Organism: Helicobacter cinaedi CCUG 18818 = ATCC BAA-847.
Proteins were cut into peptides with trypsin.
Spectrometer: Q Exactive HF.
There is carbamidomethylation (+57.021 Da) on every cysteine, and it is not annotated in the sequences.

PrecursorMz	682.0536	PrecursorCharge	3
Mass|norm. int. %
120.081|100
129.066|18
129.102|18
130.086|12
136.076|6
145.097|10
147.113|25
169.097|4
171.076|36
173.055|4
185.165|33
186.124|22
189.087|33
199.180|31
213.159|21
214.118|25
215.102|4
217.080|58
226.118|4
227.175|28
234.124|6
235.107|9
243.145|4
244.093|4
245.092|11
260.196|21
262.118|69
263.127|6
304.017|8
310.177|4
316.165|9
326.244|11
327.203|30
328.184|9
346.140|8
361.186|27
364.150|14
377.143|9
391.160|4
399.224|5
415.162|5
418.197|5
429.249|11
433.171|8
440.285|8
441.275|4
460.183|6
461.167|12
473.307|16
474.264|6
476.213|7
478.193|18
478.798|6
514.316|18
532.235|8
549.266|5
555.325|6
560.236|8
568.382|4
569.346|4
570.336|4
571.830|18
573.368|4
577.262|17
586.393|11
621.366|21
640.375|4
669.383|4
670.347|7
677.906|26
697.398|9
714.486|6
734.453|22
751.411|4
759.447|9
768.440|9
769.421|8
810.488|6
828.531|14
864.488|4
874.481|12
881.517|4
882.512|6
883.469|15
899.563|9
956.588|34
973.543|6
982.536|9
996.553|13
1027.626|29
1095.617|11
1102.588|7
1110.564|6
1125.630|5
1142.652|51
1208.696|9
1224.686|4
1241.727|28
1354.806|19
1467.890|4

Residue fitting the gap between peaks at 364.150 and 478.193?
Taking the difference yields 114.043, in agreement with asparagine (N), residue mass 114.043.

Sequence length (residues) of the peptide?
It has 19 residues.

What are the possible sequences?
TDFNVILVDAGANKINVIK
Match probability: 99%

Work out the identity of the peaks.
120.081	immonium F
217.080	b_2
1142.652	y_11
956.588	y_9
189.087	a_2
185.165	int. VI-CO
199.180	int. IL-CO
327.203	int. NVI
1027.626	y_10
1241.727	y_12
227.175	int. IL
361.186	int. FNV
677.906	y_13++
147.113	y_1
214.118	int. NV
186.124	int. NV-CO
734.453	y_14++
621.366	y_12++
213.159	int. VI
260.196	y_2
1354.806	y_13
129.102	y_1-H2O
514.316	y_10++
571.830	y_11++
478.193	b_4
129.066	int. AG
577.262	b_5
473.307	y_4
364.150	b_3
828.531	y_7
130.086	y_1-NH3
461.167	b_4-NH3
586.393	y_5
326.244	int. VIL
899.563	y_8
328.184	int. LVD
377.143	int. DFN
440.285	int. NVIL
346.140	b_3-H2O
560.236	b_5-NH3
476.213	int. DFNV
714.486	y_6
460.183	b_4-H2O
478.798	y_9++
1125.630	y_11-NH3
549.266	a_5
399.224	int. LVDA
215.102	int. VD
244.093	int. DAG
1467.890	y_14
1224.686	y_12-NH3
243.145	int. NK
Likely co-fragmented peptide: FNEVDWSIVVR/2 at m/z 682.35, with b_2 262.118, b_3 391.160, y_5 573.368, y_6 759.447, y_7 874.481, y_8 973.543, y_9 1102.588